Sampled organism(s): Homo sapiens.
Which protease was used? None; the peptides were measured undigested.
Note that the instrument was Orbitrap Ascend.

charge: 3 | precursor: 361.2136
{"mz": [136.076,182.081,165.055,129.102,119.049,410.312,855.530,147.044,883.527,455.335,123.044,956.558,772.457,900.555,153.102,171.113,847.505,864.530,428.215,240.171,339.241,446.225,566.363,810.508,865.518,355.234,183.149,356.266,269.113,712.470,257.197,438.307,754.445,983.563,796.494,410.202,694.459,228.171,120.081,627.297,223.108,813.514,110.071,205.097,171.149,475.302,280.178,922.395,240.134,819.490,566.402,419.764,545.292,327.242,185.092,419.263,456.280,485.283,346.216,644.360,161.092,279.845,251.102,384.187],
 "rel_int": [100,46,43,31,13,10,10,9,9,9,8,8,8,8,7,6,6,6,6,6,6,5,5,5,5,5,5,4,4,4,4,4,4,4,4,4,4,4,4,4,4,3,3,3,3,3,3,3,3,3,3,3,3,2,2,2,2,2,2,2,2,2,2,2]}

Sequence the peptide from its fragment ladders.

The precursor appears at m/z 361.2136 with charge 3+; its neutral mass is 1080.619 Da.

y ladder from the C-terminus, baseline water + proton = 19.018:
y1 182.081: +163.063 = Y
y2 269.113: +87.032 = S
y? 627.297: +358.184 = residues not identified by this step
Subtract the last y ion from the whole peptide (MH+): 454.33 = residues not identified by this step

b series, N-terminal end first, starting from the mass of a proton (1.007):
b2 257.197: +256.190 = maybe K + K
b3 356.266: +99.069 = V
b4 455.335: +99.069 = V
b6 712.470: +257.135 = possibly A + W, or E + K, or R + T
b7 813.514: +101.044 = T
b8 900.555: +87.041 = S
Mass difference, last b ion to MH+ minus H2O: 163.06 = Y

Putting the steps together: <256.190>VV<257.135>TSY. This is not a full sequence.

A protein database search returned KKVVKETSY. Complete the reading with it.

256.190 = KK (calculated 256.190)
257.135 = KE (calculated 257.138)
The whole peptide comes to 1080.618 Da, against 1080.619 measured.

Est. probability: 0.99
Fragment ions:
* 129.102 = b2^2
* 136.076 = Imm-Y
* 182.081 = y1
* 228.171 = b4^2
* 240.171 = b2-NH3
* 251.102 = y2-H2O
* 257.197 = b2
* 269.113 = y2
* 327.242 = internal KVV
* 339.241 = b3-NH3
* 356.266 = b3
* 438.307 = b4-NH3
* 446.225 = internal KETS
* 455.335 = b4
* 456.280 = internal VVKE
* 566.402 = b5-NH3
* 627.297 = y5
* 694.459 = b6-H2O
* 712.470 = b6
* 796.494 = b7-NH3
* 813.514 = b7
* 883.527 = b8-NH3
* 900.555 = b8